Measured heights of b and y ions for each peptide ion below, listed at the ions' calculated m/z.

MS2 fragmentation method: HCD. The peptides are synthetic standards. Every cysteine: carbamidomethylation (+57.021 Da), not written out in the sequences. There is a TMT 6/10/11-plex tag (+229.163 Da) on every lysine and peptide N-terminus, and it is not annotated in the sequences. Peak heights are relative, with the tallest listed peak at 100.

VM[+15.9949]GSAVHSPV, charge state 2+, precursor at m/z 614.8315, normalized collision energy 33
215.14 Th / 100 y2+;
302.17 Th / 35 y3+;
329.24 Th / 5 b1+;
439.23 Th / 9 y4+;
464.25 Th / 83 b7++;
476.27 Th / 20 b2+;
507.77 Th / 90 b8++;
533.30 Th / 3 b3+;
556.29 Th / 8 b9++;
620.33 Th / 5 b4+;
691.36 Th / 28 b5+;
790.43 Th / 85 b6+;
927.49 Th / 19 b7+;
1014.52 Th / 20 b8+

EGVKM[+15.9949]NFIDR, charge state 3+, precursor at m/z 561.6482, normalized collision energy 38
175.12 Th / 100 y1+;
359.21 Th / 13 b1+;
436.78 Th / 20 b4++;
567.32 Th / 7 b6++;
754.91 Th / 7 b9++

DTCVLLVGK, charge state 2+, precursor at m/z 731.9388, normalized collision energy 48
345.20 Th / 61 b1+;
376.28 Th / 21 y1+;
433.30 Th / 53 y2+;
446.24 Th / 32 b2+;
532.37 Th / 26 y3+;
606.28 Th / 100 b3+;
645.45 Th / 15 y4+;
705.34 Th / 70 b4+;
758.53 Th / 9 y5+;
818.43 Th / 52 b5+;
857.60 Th / 1 y6+;
931.51 Th / 14 b6+;
1030.58 Th / 1 b7+

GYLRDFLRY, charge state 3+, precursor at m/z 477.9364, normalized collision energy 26
182.08 Th / 22 y1+;
287.19 Th / 5 b1+;
299.67 Th / 5 y4++;
338.18 Th / 10 y2+;
357.18 Th / 3 y5++;
360.22 Th / 54 b4++;
417.74 Th / 100 b5++;
450.26 Th / 85 b2+;
451.27 Th / 48 y3+;
491.27 Th / 53 b6++;
491.78 Th / 29 y7++;
547.81 Th / 83 b7++;
563.34 Th / 40 b3+;
573.31 Th / 4 y8++;
598.33 Th / 74 y4+;
713.36 Th / 68 y5+

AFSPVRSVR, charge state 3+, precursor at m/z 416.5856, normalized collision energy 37
175.12 Th / 42 y1+;
274.19 Th / 5 y2+;
301.21 Th / 39 b1+;
357.22 Th / 9 y6++;
361.22 Th / 25 y3+;
400.74 Th / 7 y7++;
444.27 Th / 14 b6++;
448.28 Th / 61 b2+;
474.27 Th / 20 y8++;
487.78 Th / 7 b7++;
535.31 Th / 100 b3+;
537.32 Th / 10 b8++;
713.44 Th / 5 y6+;
731.43 Th / 5 b5+;
800.47 Th / 4 y7+;
887.53 Th / 4 b6+;
947.54 Th / 2 y8+

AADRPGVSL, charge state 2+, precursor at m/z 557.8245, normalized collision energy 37
132.10 Th / 20 y1+;
219.13 Th / 77 y2+;
301.21 Th / 33 b1+;
318.20 Th / 3 y3+;
322.19 Th / 70 b4++;
370.72 Th / 3 b5++;
372.24 Th / 22 b2+;
399.23 Th / 16 b6++;
448.76 Th / 23 b7++;
472.28 Th / 44 y5+;
487.27 Th / 100 b3+;
492.28 Th / 45 b8++;
628.38 Th / 77 y6+;
643.37 Th / 13 b4+;
743.40 Th / 7 y7+;
797.45 Th / 2 b6+;
814.44 Th / 24 y8+;
896.52 Th / 2 b7+

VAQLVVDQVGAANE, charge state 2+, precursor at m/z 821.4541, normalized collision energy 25
148.06 Th / 7 y1+;
262.10 Th / 54 y2+;
333.14 Th / 32 y3+;
404.18 Th / 9 y4+;
461.20 Th / 42 y5+;
528.33 Th / 11 b3+;
560.27 Th / 20 y6+;
641.42 Th / 28 b4+;
688.33 Th / 4 y7+;
740.49 Th / 100 b5+;
803.35 Th / 7 y8+;
839.56 Th / 86 b6+;
954.58 Th / 36 b7+;
1082.64 Th / 54 b8+;
1181.71 Th / 80 b9+;
1238.73 Th / 18 b10+;
1309.77 Th / 26 b11+;
1380.80 Th / 23 b12+

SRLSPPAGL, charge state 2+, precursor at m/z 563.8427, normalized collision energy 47
132.10 Th / 39 y1+;
189.12 Th / 23 y2+;
260.16 Th / 7 y3+;
317.20 Th / 20 b1+;
337.21 Th / 36 b4++;
357.21 Th / 59 y4+;
385.74 Th / 44 b5++;
434.27 Th / 76 b6++;
454.27 Th / 100 y5+;
469.78 Th / 11 b7++;
473.30 Th / 34 b2+;
498.30 Th / 7 b8++;
586.39 Th / 7 b3+;
673.42 Th / 16 b4+;
770.47 Th / 1 b5+;
810.48 Th / 3 y8+;
867.52 Th / 3 b6+;
938.56 Th / 3 b7+;
995.58 Th / 3 b8+

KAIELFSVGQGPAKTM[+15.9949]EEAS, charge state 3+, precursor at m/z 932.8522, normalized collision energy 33
106.05 Th / 2 y1+;
177.09 Th / 2 y2+;
294.22 Th / 3 b1++;
329.74 Th / 7 b2++;
386.28 Th / 9 b3++;
450.80 Th / 46 b4++;
507.34 Th / 50 b5++;
580.88 Th / 65 b6++;
587.43 Th / 9 b1+;
604.81 Th / 5 y9++;
624.39 Th / 100 b7++;
633.32 Th / 6 y10++;
658.47 Th / 6 b2+;
673.93 Th / 24 b8++;
702.44 Th / 35 b9++;
725.86 Th / 2 y12++;
766.47 Th / 28 b10++;
771.55 Th / 7 b3+;
794.98 Th / 21 b11++;
879.02 Th / 2 b13++;
900.59 Th / 15 b4+;
1013.68 Th / 12 b5+;
1040.51 Th / 5 y7+;
1057.65 Th / 5 b14++;
1160.74 Th / 12 b6+;
1208.60 Th / 11 y9+;
1247.78 Th / 12 b7+;
1265.62 Th / 14 y10+;
1346.84 Th / 5 b8+;
1403.87 Th / 5 b9+;
1450.70 Th / 7 y12+;
1531.92 Th / 4 b10+;
1588.95 Th / 2 b11+